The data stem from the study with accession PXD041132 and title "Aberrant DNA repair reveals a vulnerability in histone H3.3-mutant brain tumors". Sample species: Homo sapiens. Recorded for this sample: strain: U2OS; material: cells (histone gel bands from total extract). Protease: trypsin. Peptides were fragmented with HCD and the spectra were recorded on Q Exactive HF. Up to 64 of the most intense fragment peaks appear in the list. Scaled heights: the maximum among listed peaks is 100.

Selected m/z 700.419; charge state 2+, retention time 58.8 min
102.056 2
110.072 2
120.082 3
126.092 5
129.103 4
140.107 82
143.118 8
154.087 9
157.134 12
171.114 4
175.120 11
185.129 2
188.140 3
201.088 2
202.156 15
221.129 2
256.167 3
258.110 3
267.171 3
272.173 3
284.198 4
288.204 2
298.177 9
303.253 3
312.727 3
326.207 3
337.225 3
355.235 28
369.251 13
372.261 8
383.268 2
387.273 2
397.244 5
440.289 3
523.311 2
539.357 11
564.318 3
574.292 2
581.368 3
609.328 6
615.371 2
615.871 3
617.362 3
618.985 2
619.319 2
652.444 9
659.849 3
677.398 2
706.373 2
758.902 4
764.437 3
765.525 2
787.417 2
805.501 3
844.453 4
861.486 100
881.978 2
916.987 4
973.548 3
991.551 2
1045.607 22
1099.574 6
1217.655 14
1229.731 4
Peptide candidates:
#1 GIK[Propionyl]K[Propionyl]PFTEVIR (confidence 0.90)
Modifications: propionylation on K3 and propionylation on K4
Monoisotopic mass: 1398.8235 Da
Matched intensity: 47%
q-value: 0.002
Protein match: Alanine aminotransferase 2 (GPT2, Q8TD30)
Precursor neutral mass: 1398.823 Da
Order taken from the database: G1-I2, T7-E8
Fragment ions: 175.120 y1 +R; 288.204 y2 +I; 387.273 y3 +V; 617.362 y5 +TE; 764.437 y6 +F; 861.486 y7 +P; 1045.607 y8 +K[Propionyl]; 523.311 y8 2+; 1229.731 y9 +K[Propionyl]; 615.371 y9 2+; 171.114 b2 +GI; 355.235 b3 +K[Propionyl]; 539.357 b4 +K[Propionyl]; 844.453 y7-NH3; 337.225 b3-H2O; 143.118 a2; 369.251 int. K[Propionyl]K[Propionyl]; 574.292 int. PFTEV; 102.056 imm(E); 120.082 imm(F); 615.871 y9 2+ isotope